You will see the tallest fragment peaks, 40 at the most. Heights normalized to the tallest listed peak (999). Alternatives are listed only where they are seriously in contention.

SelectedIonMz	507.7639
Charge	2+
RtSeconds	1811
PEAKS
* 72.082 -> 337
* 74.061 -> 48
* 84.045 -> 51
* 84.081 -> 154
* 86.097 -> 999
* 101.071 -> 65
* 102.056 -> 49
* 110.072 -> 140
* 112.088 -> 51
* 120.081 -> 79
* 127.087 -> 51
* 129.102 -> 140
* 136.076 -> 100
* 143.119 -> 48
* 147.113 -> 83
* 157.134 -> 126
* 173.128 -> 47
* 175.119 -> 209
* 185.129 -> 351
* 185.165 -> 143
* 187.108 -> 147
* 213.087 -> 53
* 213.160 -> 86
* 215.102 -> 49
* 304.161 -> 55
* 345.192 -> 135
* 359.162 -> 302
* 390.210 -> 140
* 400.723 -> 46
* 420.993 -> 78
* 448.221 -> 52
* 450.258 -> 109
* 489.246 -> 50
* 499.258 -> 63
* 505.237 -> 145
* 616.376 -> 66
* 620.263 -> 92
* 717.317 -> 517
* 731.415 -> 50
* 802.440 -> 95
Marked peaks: y1 +R (175.119), y4 +GAS (390.210), y5 +D (505.237), y6 +D (620.263), y7 +P (717.317), y7++ (359.162), b2 +LA (185.129), a2 (157.134), internal-PD (213.087), imm L/I (86.097), imm R-NH3 (112.088)
Peptide call: LAIPDDGASR (prob. 99%)
Calculated monoisotopic mass: 1013.5142 Da; Cleavages seen: 6 of 9; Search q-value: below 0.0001; Protein's organism: Frankia alni; Observed mass: 1013.513 Da; Residues whose order the peaks leave open: L1-A2, G7-S9

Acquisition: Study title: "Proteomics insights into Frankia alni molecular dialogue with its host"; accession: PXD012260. Material from Frankia alni ACN14a was analysed. Sample details: strain: ACN14a. The peptides come from proteins digested with trypsin. The measurements were made on Q Exactive.